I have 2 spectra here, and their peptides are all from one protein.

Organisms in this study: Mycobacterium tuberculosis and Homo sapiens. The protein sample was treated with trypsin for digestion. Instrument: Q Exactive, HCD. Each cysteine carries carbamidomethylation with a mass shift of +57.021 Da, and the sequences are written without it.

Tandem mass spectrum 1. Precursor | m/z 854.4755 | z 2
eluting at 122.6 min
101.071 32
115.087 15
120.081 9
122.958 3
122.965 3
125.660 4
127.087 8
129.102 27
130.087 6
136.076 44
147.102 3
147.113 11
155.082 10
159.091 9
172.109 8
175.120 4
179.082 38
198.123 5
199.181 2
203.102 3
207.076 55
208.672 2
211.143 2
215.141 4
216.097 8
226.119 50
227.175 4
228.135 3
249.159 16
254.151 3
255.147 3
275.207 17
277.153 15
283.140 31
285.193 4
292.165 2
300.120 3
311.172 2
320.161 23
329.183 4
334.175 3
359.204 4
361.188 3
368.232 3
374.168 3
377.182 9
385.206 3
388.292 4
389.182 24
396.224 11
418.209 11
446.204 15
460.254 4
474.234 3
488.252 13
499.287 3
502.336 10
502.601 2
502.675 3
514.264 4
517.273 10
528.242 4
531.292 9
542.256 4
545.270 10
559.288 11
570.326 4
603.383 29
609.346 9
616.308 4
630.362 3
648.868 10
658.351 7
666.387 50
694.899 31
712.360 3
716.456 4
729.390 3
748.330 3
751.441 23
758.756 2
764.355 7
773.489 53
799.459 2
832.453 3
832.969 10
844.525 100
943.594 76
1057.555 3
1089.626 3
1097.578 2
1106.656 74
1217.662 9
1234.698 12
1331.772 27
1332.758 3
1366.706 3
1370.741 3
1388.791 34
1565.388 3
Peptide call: (+43.01)-YLGPQYVAGITNLKK [85%]
Explained peaks: 101.071 imm. Q | 127.087 int(GP-CO) | 129.102 y1-H2O | 130.087 y1-NH3 | 136.076 imm. Y | 147.113 y1 | 155.082 int(GP) | 179.082 a1 | 198.123 int(PQ-CO) | 207.076 b1 | 215.141 int(IT) | 216.097 int(TN) | 226.119 int(PQ) | 228.135 int(NL) | 275.207 y2 | 283.140 int(GPQ) | 292.165 a2 | 311.172 int(ITN-H2O) | 320.161 b2 | 329.183 int(ITN) | 334.175 int(YVA) | 377.182 b3 | 388.292 y3 | 389.182 int(PQY) | 396.224 int(LGPQ) | 446.204 int(GPQY) | 474.234 b4 | 488.252 int(PQYV) | 502.336 y4 | 559.288 int(PQYVA) | 603.383 y5 | 609.346 y11-NH3²⁺ | 616.308 int(PQYVAG) | 666.387 y12²⁺ | 694.899 y13²⁺ | 748.330 b6-NH3 | 751.441 y14²⁺ | 773.489 y7 | 844.525 y8 | 943.594 y9 | 1089.626 y10-NH3 | 1106.656 y10 | 1331.772 y12 | 1388.791 y13

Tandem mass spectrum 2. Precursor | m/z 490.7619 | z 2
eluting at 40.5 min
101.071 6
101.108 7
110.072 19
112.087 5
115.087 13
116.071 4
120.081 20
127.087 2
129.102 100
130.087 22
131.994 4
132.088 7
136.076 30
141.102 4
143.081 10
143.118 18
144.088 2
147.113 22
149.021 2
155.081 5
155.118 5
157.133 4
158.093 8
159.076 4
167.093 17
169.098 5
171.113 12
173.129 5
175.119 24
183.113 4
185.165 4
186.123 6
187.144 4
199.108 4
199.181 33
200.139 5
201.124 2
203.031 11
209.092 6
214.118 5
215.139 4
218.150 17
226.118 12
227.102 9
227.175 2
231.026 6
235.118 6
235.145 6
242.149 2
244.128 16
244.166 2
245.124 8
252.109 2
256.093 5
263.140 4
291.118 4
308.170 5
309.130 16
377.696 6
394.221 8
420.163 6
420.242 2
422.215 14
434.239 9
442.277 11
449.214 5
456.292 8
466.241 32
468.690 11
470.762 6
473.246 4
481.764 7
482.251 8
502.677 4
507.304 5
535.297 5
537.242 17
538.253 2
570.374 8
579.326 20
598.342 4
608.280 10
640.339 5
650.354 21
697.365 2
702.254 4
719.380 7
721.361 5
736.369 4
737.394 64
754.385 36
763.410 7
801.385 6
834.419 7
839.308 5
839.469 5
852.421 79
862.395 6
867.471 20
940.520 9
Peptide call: KDSAIGFSR [99%]
Explained peaks: 101.108 a1 | 112.087 imm. R-NH3 | 120.081 imm. F | 158.093 y1-NH3 | 175.119 y1 | 226.118 b2-H2O | 227.102 b2-NH3 | 242.149 int(AIG) | 244.128 b2 | 245.124 y2-NH3 | 449.214 y4-NH3 | 466.241 y4 | 482.251 precursor-NH3²⁺ | 579.326 y5 | 650.354 y6 | 719.380 b7 | 737.394 y7 | 834.419 y8-H2O | 852.421 y8

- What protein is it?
  Lactotransferrin (LTF, P02788, Homo sapiens).

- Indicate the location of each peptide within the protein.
  KDSAIGFSR (320-328), YLGPQYVAGITNLKK (681-695).

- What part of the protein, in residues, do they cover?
  24 of its 710 residues (3%).